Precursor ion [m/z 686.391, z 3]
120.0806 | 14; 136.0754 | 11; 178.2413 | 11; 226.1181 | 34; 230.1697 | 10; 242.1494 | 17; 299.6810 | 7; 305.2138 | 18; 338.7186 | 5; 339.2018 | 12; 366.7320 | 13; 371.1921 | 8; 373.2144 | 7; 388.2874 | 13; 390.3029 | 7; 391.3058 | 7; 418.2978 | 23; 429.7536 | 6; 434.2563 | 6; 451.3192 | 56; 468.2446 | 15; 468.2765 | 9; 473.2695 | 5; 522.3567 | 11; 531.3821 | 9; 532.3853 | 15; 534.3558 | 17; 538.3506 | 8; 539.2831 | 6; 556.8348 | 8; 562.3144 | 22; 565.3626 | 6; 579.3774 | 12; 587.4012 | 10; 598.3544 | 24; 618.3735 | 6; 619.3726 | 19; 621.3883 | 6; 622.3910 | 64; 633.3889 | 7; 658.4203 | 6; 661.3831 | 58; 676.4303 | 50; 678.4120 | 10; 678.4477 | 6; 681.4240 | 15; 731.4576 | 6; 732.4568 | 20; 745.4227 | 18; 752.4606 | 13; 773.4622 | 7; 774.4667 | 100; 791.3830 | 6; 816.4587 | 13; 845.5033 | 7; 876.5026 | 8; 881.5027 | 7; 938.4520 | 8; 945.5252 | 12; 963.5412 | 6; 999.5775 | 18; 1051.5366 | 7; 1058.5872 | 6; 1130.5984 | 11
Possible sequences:
* (+304.21)-EQVLPQLEAFM(+15.99)K(+304.21) - very high, 99%
Formula: C81[13C]14H155N17[15N]4O26S
Theoretical neutral mass: 2056.1524 Da
Intensity explained: 48%
Cleavages seen: 9 of 11
Protein's organism: Homo sapiens
Residues the ladder does not order: P5-Q6, L7-E8
Labelled peaks:
* 120.0806 = Imm-F
* 299.6810 = y2++
* 305.2138 = whole tag
* 339.2018 = int. LPQ
* 371.1921 = int. QLE
* 373.2144 = y3++
* 434.2563 = b1+
* 451.3192 = y1+
* 468.2446 = int. PQLE
* 534.3558 = y2-CH4SO+
* 539.2831 = int. PQLEA
* 562.3144 = b2+
* 598.3544 = y2+
* 633.3889 = a3+
* 661.3831 = b3+
* 681.4240 = y3-CH4SO+
* 745.4227 = y3+
* 752.4606 = y4-CH4SO+
* 774.4667 = b4+
* 816.4587 = y4+
* 881.5027 = y5-CH4SO+
* 999.5775 = b6+
* 1058.5872 = y6+

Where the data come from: The sample was obtained from Homo sapiens. Recorded for this sample: strain: GSC456; material: glioblastoma stem cells; health: glioblastoma; fraction: 04. The digest was prepared with trypsin. Mass spectrometer Orbitrap Fusion Lumos, fragmentation HCD.